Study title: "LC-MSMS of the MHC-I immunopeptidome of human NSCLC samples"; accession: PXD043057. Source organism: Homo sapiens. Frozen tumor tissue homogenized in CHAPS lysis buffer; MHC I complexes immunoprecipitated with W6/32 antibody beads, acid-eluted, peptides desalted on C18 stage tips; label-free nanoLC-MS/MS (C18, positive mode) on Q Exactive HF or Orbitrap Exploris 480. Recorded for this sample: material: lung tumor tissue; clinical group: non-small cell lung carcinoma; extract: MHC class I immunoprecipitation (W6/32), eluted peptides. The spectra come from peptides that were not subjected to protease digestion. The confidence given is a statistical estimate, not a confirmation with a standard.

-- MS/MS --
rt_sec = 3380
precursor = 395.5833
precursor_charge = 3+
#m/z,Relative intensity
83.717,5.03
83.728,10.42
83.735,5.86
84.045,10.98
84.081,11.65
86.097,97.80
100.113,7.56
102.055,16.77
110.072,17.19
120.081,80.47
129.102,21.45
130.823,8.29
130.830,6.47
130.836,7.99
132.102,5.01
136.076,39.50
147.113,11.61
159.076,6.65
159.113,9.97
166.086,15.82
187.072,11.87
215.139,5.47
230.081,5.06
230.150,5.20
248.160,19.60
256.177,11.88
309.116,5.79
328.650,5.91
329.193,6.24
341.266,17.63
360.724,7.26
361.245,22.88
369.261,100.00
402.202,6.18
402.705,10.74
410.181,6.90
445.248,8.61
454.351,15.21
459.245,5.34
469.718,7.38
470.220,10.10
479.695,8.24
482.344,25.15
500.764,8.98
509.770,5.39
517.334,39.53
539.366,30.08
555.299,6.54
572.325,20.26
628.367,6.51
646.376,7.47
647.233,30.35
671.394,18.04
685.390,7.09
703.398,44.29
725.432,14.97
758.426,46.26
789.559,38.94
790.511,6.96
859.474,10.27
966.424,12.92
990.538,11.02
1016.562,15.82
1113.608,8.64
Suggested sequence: RVLLGEGVLTK (0.50); or RVLIGEGVLTK (0.50)
These differ only by I and L, which have the same mass.
What each peak is under the best match: 84.045 imm. E-H2O, 84.081 imm. K-NH3, 86.097 imm. L/I, 102.055 imm. E, 120.081 b2-NH3 2+, 129.102 y1-H2O, 147.113 y1, 159.076 internal GE-CO, 187.072 internal GE, 215.139 internal LT, 230.150 y2-H2O, 248.160 y2, 256.177 b2, 341.266 a3, 361.245 y3, 369.261 b3, 454.351 a4, 482.344 b4, 517.334 y5, 539.366 b5, 628.367 y6-H2O, 646.376 y6, 685.390 y7-H2O, 703.398 y7, 725.432 b7